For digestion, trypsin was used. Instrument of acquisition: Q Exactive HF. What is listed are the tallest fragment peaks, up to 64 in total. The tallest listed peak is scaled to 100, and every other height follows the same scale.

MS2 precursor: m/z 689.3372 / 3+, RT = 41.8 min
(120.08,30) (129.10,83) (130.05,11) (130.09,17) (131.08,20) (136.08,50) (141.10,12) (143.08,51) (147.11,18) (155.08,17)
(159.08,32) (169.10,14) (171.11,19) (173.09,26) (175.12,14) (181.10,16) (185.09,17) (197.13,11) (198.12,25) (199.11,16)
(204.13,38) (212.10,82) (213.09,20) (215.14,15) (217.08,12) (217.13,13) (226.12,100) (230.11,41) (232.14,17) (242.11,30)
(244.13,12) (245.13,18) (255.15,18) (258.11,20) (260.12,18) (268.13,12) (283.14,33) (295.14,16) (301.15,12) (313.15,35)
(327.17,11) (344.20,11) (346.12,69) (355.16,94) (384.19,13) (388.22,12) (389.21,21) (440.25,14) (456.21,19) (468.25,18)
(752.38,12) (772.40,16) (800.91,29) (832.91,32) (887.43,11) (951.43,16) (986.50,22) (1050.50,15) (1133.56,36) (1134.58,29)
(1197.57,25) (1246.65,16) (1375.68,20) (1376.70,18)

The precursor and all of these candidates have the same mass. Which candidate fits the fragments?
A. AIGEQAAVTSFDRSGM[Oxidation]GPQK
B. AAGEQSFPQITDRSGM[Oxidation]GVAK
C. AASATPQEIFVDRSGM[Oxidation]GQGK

AASATPQEIFVDRSGM[Oxidation]GQGK, listed as C. Matching b and y ions: 1 for A, 3 for B and 10 for C.

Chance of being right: 99%
Peak identities: 147.11 = y1; 204.13 = y2; 389.21 = y4; 951.43 = y9; 1050.50 = y10; 1197.57 = y11; 832.91 = y15(2+); 143.08 = b2; 230.11 = b3; 301.15 = b4; 129.10 = y1-18; 130.09 = y1-17; 772.40 = y8-64; 887.43 = y9-64; 986.50 = y10-64; 1133.56 = y11-64; 800.91 = y15-64(2+); 212.10 = b3-18; 283.14 = b4-18; 384.19 = b5-18; 242.11 = SAT-18 internal; 260.12 = SAT internal; 327.17 = TPQ internal; 355.16 = PQE internal; 456.21 = TPQE internal; 468.25 = PQEI internal; 120.08 = imm. F